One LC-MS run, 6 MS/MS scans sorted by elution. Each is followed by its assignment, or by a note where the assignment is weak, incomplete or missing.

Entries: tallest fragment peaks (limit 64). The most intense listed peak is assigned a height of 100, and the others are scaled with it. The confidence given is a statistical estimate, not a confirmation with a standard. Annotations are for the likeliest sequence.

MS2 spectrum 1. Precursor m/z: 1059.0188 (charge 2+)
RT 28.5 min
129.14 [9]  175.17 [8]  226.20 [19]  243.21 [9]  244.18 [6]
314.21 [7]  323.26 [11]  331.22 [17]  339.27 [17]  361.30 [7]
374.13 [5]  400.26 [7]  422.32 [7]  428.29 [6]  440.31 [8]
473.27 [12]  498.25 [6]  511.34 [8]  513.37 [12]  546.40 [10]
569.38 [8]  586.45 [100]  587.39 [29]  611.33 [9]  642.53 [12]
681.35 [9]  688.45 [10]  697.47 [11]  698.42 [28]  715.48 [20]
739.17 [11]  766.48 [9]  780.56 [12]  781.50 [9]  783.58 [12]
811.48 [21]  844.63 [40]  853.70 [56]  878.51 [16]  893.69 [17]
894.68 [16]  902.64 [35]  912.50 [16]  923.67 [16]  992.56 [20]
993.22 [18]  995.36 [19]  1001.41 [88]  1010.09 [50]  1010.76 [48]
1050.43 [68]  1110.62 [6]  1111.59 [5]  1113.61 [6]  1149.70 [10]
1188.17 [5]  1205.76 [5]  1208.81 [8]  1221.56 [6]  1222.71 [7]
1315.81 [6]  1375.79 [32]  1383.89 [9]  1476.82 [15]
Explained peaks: 331.22 is y3+, 498.25 is y4+, 611.33 is y5+, 878.51 is y8+, 1208.81 is y11+, 902.64 is y17++, 995.36 is y19++, 243.21 is b2+, 129.14 is y1-H2O+, 400.26 is y4-H3PO4+, 513.37 is y5-H3PO4+, 780.56 is y8-H3PO4+, 1383.89 is y14-H3PO4+, 853.70 is y17-H3PO4++, 226.20 is b2-NH3+, 992.56 is b10-H2O+, 1221.56 is b12-H2O+, 1222.71 is b12-NH3+, 766.48 is a8+, 893.69 is b18-H3PO4++ or y17-H2O++, 1010.09 is precursor-H3PO4++, 1050.43 is precursor-H2O++
Proposed peptide: QNAPPKGTDTQTPAVLS(ph)PSK (98%)

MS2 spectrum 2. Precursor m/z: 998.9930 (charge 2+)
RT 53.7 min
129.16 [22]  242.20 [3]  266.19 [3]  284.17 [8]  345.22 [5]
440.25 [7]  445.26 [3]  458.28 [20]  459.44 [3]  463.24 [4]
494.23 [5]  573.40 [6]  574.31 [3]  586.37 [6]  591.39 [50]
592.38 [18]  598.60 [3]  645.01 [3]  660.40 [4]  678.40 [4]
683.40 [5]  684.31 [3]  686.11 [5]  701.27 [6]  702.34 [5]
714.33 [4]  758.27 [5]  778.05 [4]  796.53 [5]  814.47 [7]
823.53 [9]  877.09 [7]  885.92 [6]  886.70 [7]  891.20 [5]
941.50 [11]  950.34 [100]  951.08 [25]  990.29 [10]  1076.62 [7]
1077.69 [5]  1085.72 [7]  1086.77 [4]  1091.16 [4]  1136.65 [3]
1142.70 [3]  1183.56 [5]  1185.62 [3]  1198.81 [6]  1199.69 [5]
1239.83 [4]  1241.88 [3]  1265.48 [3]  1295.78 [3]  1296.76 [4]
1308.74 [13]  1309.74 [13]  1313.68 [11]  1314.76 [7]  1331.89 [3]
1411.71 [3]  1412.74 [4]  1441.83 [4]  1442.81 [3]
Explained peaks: 284.17 is y2+, 494.23 is y4+, 591.39 is y5+, 758.27 is y6+, 1183.56 is y9+, 1296.76 is y10+, 1411.71 is y11+, 345.22 is b3+, 458.28 is b4+, 586.37 is b5+, 701.27 is b6+, 814.47 is b7+, 1076.62 is b9+, 129.16 is y1-H2O+, 266.19 is y2-H2O+, 573.40 is y5-H2O+, 660.40 is y6-H3PO4+, 823.53 is y7-H3PO4+, 1313.68 is y11-H3PO4+, 1441.83 is y12-H3PO4+, 778.05 is y13-H3PO4++, 440.25 is b4-H2O+, 683.40 is b6-H2O+, 796.53 is b7-H2O+, 1308.74 is b11-H3PO4+, 877.09 is b15-H3PO4++, 950.34 is precursor-H3PO4++, 990.29 is precursor-H2O++, 459.44 is b4+ iso1, 1077.69 is b9+ iso1, 1309.74 is b11-H3PO4+ iso1, 1314.76 is y11-H3PO4+ iso1, 1442.81 is y12-H3PO4+ iso1
Proposed peptide: SEKLKDLFDYS(ph)PPLHK (99%)

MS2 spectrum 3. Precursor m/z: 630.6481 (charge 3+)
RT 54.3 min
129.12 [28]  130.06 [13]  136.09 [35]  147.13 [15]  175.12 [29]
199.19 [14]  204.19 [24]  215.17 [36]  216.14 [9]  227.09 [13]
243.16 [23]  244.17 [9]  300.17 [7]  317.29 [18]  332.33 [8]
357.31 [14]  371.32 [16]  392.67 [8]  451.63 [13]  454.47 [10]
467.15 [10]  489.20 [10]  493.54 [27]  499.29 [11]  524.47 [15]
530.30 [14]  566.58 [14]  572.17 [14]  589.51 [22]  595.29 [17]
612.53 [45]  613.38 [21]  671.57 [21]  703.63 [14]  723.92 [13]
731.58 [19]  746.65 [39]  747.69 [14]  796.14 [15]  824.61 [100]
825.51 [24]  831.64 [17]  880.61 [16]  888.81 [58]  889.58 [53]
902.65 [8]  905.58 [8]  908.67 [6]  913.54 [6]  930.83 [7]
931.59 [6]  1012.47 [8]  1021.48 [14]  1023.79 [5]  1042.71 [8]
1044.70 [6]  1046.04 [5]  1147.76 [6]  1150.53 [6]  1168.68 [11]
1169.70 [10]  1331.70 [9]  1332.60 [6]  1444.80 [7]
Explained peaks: 147.13 is y1+, 204.19 is y2+, 317.29 is y3+, 824.61 is y14++, 243.16 is b2+, 371.32 is b3+, 530.30 is b9++, 129.12 is y1-H2O+, 1042.71 is b9-NH3+, 215.17 is a2+, 595.29 is y5-H2O+ or b5-H2O+, 613.38 is y5+ or b5+, 136.09 is imm. Y
Proposed peptide: ELQLEYLLGAFES(ph)LGK (75%)

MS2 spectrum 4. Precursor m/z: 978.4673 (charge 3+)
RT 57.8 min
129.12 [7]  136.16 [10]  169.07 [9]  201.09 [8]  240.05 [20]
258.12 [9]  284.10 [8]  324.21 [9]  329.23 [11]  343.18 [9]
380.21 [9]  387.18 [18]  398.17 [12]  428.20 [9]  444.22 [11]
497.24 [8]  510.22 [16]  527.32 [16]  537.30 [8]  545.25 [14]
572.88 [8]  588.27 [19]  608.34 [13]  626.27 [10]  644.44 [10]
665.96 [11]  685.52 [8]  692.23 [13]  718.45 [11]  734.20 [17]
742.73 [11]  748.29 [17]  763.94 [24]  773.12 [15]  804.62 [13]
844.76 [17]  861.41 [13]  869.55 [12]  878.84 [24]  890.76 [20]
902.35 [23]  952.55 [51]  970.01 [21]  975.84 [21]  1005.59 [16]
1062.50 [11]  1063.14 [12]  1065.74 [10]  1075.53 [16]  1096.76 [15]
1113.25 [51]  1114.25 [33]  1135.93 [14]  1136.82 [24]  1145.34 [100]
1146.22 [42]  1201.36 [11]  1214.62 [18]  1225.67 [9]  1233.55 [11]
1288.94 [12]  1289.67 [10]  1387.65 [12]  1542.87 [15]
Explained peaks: 588.27 is y5+, 1233.55 is y11+, 1387.65 is y13+, 890.76 is y17++, 1096.76 is y21++, 1145.34 is y22++, 763.94 is y22+++, 1288.94 is y25++, 258.12 is b3+, 444.22 is b5+, 644.44 is b7+, 1065.74 is b22++, 169.07 is b2-H2O+, 240.05 is b3-H2O+, 497.24 is b6-H2O+, 1289.67 is b14-H2O+, 329.23 is a4+
Proposed peptide: VSAVSAEPPTTLPGTHPGLSETTNPM(ox)GHM selected as M+1 (75%) or VSAVSAEPPTTLPGTHPGLSETTNPMGHM(ox) selected as M+1 (15%)
These differ only in where the modification sits.

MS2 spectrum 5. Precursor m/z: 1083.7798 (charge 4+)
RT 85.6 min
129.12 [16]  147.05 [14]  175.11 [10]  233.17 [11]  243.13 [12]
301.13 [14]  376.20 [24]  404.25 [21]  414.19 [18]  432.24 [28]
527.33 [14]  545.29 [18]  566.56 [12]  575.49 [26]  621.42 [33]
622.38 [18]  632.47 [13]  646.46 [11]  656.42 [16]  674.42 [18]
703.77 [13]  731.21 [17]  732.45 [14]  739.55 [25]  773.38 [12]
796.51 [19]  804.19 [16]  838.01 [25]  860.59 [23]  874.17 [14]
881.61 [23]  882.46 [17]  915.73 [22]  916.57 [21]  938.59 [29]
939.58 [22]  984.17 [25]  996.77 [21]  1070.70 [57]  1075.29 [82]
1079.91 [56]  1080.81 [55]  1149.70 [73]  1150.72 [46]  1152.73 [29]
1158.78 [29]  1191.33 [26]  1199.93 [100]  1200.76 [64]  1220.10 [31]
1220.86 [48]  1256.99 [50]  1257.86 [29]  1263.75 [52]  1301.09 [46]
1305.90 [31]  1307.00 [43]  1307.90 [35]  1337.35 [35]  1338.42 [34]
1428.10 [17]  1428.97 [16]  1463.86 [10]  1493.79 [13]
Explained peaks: 621.42 is y5+, 881.61 is y7+, 938.59 is y8+, 1149.70 is y10+, 575.49 is y10++, 1263.75 is y11+, 632.47 is y11++, 915.73 is y15++, 984.17 is y16++, 1199.93 is y20++, 838.01 is y21+++, 1307.00 is y22++, 1428.10 is y24++, 1220.10 is y31+++, 1301.09 is y33+++, 175.11 is b2+, 432.24 is b5+, 545.29 is b6+, 674.42 is b7+, 739.55 is b14++, 129.12 is y1-H2O+, 301.13 is b4-H2O+, 414.19 is b5-H2O+, 527.33 is b6-H2O+, 656.42 is b7-H2O+, 404.25 is a5+, 147.05 is y1+ or a2+, 646.46 is b12++ or a7+, 860.59 is b16++ or b8+, 939.58 is y8+ iso1, 1150.72 is y10+ iso1
Proposed peptide: SSSGLLEWESKSDALETLGFLNHYQM(ox)KNPNGPYPYTLK selected as M+1 (60%) or SSSGLLEWESKSDALETLGFLN(deam)HYQM(ox)KNPNGPYPYTLK (15%) or SSSGLLEWESKSDALETLGFLNHYQ(deam)M(ox)KNPNGPYPYTLK (10%)

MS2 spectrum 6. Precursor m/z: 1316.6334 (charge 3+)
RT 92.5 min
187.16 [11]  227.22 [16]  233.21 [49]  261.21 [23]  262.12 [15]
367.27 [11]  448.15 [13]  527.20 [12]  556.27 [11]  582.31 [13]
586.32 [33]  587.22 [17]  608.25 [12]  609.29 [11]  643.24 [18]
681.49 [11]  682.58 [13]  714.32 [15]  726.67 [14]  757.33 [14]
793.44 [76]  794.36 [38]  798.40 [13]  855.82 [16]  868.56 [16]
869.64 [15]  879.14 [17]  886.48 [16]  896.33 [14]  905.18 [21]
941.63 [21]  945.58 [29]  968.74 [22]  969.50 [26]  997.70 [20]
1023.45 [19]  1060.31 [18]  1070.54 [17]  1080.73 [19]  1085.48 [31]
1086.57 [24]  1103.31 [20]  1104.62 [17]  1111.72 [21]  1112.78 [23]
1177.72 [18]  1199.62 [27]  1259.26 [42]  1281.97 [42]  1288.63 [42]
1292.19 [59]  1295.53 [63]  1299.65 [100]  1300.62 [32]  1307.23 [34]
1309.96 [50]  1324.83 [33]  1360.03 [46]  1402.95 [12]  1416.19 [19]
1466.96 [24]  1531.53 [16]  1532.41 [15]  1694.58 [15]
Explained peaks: 367.27 is y3+, 582.31 is y5+, 794.36 is y7+, 1199.62 is y10+, 1324.83 is y22++, 1360.03 is y23++, 1694.58 is y29++, 261.21 is b2+, 886.48 is b9+, 1085.48 is b20++, 1259.26 is y21-H2O++, 868.56 is b9-H2O+, 233.21 is a2+
Proposed peptide: FIADGGPEVETIALQNNRENQAFSFLYEPN(deam)SQGYK (60%)

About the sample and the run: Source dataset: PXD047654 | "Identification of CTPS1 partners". The specimen is from Homo sapiens. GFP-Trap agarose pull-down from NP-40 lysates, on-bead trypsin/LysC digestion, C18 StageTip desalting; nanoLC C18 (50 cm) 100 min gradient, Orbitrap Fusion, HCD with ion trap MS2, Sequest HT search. Conditions of this sample: strain: HEK293T; material: cells; extract: GFP-Trap immunoprecipitate, on-bead tryptic digest. The digesting enzyme was trypsin. Spectra from Orbitrap Fusion, fragmentation method HCD. Fragments were measured at unit resolution, so match them within 0.5 m/z.